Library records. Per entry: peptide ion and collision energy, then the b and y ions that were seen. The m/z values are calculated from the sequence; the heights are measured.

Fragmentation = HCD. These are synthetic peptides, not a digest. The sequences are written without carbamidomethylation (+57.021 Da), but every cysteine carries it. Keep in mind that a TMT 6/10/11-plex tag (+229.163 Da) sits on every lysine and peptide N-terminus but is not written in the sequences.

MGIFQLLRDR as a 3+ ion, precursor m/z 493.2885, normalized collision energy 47
175.12 (870) [y1]  223.63 (10) [y3²⁺]  280.17 (20) [y4²⁺]  290.15 (160) [y2]  336.71 (20) [y5²⁺]  361.21 (270) [b1]  400.74 (20) [y6²⁺]  418.23 (1000) [b2]
446.25 (20) [y3]  474.27 (20) [y7²⁺]  531.32 (530) [b3]  559.33 (40) [y4]  652.37 (10) [b9²⁺]  678.38 (100) [b4]  806.44 (40) [b5]

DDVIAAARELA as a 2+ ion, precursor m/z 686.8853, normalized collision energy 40
203.14 (80) [y2]  332.18 (10) [y3]  345.20 (350) [b1]  460.22 (1000) [b2]  488.28 (70) [y4]  521.30 (200) [b8²⁺]  559.29 (570) [b3]  585.82 (120) [b9²⁺]
630.36 (100) [y6]  642.36 (40) [b10²⁺]  672.38 (440) [b4]  701.39 (130) [y7]  743.41 (430) [b5]  814.45 (330) [b6]  885.49 (80) [b7]  913.55 (290) [y9]
1028.57 (160) [y10]

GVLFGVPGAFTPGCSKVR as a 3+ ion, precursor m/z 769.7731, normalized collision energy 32
175.12 (90) [y1]  287.19 (50) [b1]  316.23 (10) [y3²⁺]  386.26 (150) [b2]  439.76 (20) [y5²⁺]  499.34 (160) [b3]  516.79 (340) [y7²⁺]  567.32 (110) [y8²⁺]
640.85 (90) [y9²⁺]  646.41 (110) [b4]  676.37 (50) [y10²⁺]  703.43 (400) [b5]  704.88 (20) [y11²⁺]  718.48 (10) [y4]  753.41 (1000) [y12²⁺]  802.50 (810) [b6]
802.94 (40) [y13²⁺]  831.45 (100) [y14²⁺]  878.51 (10) [y5]  904.99 (90) [y15²⁺]  935.53 (30) [y6]  956.58 (30) [b8]  961.53 (70) [y16²⁺]  1017.57 (20) [b16²⁺]
1027.61 (70) [b9]  1032.58 (320) [y7]  1067.10 (40) [b17²⁺]  1133.63 (70) [y8]  1174.68 (30) [b10]  1275.73 (30) [b11]  1280.70 (30) [y9]  1351.74 (10) [y10]
1408.76 (20) [y11]  1505.81 (70) [y12]